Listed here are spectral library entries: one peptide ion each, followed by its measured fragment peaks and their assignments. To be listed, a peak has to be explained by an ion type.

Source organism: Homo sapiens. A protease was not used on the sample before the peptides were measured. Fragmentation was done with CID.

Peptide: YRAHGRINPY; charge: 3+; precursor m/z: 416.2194
(484.7619; 100.0) (b8++)
(279.1340; 21.3) (y2+)
(410.5444; 17.2) (precursor-NH3+++)
(533.7843; 4.3) (y9-NH3++)
(476.2490; 4.0) (b8-NH3++)
(264.6379; 4.0) (b4++)
(371.1977; 3.5) (b6++)
(542.2973; 2.7) (y9++)
(533.2924; 2.4) (b9++)
(719.3904; 2.0) (y6+)
(428.2477; 1.3) (b7++ iso1)
(427.7468; 1.2) (b7++)
Reliability: 0.99